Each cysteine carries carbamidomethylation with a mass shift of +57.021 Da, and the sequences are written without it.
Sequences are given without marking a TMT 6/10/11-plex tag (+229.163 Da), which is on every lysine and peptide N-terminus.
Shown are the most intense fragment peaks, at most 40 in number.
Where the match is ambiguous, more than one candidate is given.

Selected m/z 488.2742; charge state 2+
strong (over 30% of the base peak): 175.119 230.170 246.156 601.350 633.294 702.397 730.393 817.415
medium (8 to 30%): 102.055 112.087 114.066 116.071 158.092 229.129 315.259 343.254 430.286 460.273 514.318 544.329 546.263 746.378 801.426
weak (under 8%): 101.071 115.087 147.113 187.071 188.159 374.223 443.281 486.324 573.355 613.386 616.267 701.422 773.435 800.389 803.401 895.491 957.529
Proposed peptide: LSGGGEAR
Est. probability: 99%
Alternatives: nothing close
Mods: only the fixed ones
Elemental formula: C37[13C]4H71N12[15N]O14
Mass error: -1.0 ppm
Backbone bonds with an ion: 6 of 7
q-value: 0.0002
Observed mass: 974.534 Da
What each peak is:
* 102.06 = Imm-E
* 112.09 = Imm-R-NH3
* 158.09 = y1-NH3
* 175.12 = y1
* 187.07 = GE internal
* 229.13 = y2-NH3
* 230.17 = intact tag
* 246.16 = y2
* 315.26 = a1
* 343.25 = b1
* 430.29 = b2
* 544.33 = b4
* 546.26 = y6
* 573.36 = a5
* 601.35 = b5
* 616.27 = y7-NH3
* 633.29 = y7
* 702.40 = a6
* 730.39 = b6
* 773.44 = a7
* 801.43 = b7

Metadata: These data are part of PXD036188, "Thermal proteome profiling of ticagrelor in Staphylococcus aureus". The biological source of the sample is Staphylococcus aureus. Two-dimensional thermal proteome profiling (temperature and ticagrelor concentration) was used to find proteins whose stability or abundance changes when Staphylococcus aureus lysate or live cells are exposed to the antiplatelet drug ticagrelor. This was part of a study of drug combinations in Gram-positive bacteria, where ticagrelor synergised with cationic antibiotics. Sample details: tmt mix: ticagrelor doses and temperatures (2D thermal proteome profiling). Peptides were produced with trypsin as the protease. Spectra from Q Exactive.